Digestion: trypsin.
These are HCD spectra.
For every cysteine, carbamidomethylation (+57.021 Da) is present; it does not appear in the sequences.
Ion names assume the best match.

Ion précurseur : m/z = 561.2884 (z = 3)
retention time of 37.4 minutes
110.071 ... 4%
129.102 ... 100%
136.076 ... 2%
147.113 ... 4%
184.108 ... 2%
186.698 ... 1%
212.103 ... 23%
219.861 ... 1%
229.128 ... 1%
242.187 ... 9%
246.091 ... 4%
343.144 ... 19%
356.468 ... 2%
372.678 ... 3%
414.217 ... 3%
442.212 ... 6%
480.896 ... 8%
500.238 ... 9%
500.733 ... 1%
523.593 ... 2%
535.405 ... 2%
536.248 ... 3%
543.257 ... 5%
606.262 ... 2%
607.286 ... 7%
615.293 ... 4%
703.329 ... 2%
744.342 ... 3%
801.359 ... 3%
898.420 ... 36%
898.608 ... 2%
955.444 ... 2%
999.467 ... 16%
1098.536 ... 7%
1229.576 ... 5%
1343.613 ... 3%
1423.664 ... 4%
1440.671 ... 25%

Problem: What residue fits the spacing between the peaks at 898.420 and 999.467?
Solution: Between the peaks lies a gap of 101.047, matching threonine (T), for which the residue mass is 101.048.

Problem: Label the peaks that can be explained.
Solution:
y(1)-18	129.102
y(8)	898.420
y(13)	1440.671
PN internal	212.103
PNM internal	343.144
y(9)	999.467
y(9)^2	500.238
b(2)	242.187
y(13)^3	480.896
y(10)	1098.536
y(5)	607.286
PNMV internal	442.212
PNMVT internal	543.257
y(11)	1229.576
y(11)^2	615.293
NM internal	246.091
imm(H)	110.071
y(1)	147.113
y(6)	744.342
y(12)	1343.613
y(4)	536.248
y(6)^2	372.678
y(7)	801.359
y(14)^3	523.593
PN-28 internal	184.108

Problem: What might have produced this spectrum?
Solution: LKPNMVTPGHACTQK
Reliability: 99%
Next best: n/a